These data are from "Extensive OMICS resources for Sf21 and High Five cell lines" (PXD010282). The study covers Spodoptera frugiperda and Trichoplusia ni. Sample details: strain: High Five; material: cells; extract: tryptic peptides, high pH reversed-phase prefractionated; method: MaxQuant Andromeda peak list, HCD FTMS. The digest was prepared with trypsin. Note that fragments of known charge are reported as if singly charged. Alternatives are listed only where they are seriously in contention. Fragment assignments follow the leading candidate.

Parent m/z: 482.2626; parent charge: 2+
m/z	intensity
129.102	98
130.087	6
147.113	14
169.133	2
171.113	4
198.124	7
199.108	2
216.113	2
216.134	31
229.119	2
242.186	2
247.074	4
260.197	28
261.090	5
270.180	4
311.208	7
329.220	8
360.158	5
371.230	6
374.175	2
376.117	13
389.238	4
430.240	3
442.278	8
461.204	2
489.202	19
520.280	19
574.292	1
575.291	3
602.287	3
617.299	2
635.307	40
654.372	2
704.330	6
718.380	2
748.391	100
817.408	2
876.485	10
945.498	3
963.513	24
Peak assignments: 147.113 -> y1 +K, 260.197 -> y2 +L, 389.238 -> y3 +E, 520.280 -> y4 +M, 635.307 -> y5 +D, 748.391 -> y6 +I, 876.485 -> y7 +K, 216.134 -> b2 +SK, 329.220 -> b3 +I, 575.291 -> b5 +DM, 704.330 -> b6 +E, 817.408 -> b7 +L, 129.102 -> y1-H2O, 130.087 -> y1-NH3, 242.186 -> y2-H2O, 371.230 -> y3-H2O, 617.299 -> y5-H2O, 198.124 -> b2-H2O, 199.108 -> b2-NH3, 311.208 -> b3-H2O, 963.513 -> parent, 229.119 -> internal-ID, 247.074 -> internal-DM, 261.090 -> internal-ME, 360.158 -> internal-IDM, 374.175 -> internal-MEL, 376.117 -> internal-DME, 489.202 -> internal-IDME
Peptide: SKIDMELK
Probability: 0.99
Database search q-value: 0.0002